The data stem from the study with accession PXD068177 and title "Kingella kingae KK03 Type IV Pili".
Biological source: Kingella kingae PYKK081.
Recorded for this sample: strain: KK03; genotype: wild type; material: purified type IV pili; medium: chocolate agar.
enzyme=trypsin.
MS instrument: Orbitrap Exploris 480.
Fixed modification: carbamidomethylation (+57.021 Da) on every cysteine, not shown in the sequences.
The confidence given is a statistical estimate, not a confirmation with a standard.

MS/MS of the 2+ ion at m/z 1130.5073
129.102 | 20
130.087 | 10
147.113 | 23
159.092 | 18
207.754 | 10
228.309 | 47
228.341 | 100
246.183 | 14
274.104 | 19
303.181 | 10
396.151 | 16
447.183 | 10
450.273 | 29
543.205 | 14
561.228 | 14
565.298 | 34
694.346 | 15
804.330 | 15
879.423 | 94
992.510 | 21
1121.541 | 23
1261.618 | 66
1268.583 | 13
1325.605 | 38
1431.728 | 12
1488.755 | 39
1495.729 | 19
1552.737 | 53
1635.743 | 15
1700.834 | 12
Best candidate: EGTSGEFGGLGM[+15.9949]EIGQEDGFVK - high, 99%
Matched intensity: 63%
Cleavages seen: 12 of 21
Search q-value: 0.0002
From protein: Probable CtpA-like serine protease (NCTC10529_00099, A0AAX2J071)
Position in protein: 98-119
Measured neutral mass: 2259.000 Da
Order taken from the database: E1-F7, G9-L10, G15-Q16, G19-F20
Annotation: 147.113 y1, 246.183 y2, 450.273 y4, 565.298 y5, 694.346 y6, 879.423 y8, 992.510 y9, 1121.541 y10, 1268.583 y11, 1325.605 y12, 1495.729 y14, 1552.737 y15, 129.102 y1-18, 130.087 y1-17, 1261.618 y12-64, 543.205 b6-18, 804.330 b9-18, 274.104 int(SGE)